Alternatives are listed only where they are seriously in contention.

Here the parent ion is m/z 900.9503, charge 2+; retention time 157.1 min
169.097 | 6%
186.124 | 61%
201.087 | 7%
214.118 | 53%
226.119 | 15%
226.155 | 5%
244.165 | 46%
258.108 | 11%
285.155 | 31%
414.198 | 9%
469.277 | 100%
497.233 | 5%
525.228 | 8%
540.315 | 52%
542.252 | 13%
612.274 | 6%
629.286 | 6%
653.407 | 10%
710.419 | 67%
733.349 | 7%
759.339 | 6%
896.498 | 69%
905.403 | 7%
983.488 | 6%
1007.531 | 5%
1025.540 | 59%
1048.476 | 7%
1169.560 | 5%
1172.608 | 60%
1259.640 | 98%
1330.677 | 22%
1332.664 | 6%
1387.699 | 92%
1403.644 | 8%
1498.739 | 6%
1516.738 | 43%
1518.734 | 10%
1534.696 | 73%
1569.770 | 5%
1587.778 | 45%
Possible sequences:
1) NVAEGASFEWGLAPQPK (99%)
Monoisotopic mass: 1799.8842 Da
Precursor error: +1.0 ppm
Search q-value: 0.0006
Residues the ladder does not order: N1-V2, G11-L12, P14-Q15, P16-K17
Peak labels: 169.097 is int. AP; 186.124 is a2; 201.087 is int. AE; 214.118 is b2; 226.119 is int. PQ; 226.155 is y2-H2O; 244.165 is y2; 258.108 is int. AEG; 285.155 is b3; 414.198 is b4; 469.277 is y4; 525.228 is b6-NH3; 540.315 is y5; 542.252 is b6; 629.286 is b7; 710.419 is y7; 896.498 is y8; 905.403 is b9; 1007.531 is y9-H2O; 1025.540 is y9; 1172.608 is y10; 1259.640 is y11; 1330.677 is y12; 1387.699 is y13; 1498.739 is y14-H2O; 1516.738 is y14; 1569.770 is y15-H2O; 1587.778 is y15

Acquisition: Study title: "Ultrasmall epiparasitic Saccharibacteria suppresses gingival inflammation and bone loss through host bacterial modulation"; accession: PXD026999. The sample was sourced from Schaalia odontolytica. Recorded for this sample: material: cell wall; medium: brain heart infusion (BHI) broth; time: 24 h growth; extract: mutanolysin-released cell wall proteins. Protease: trypsin. The instrument was Orbitrap Fusion.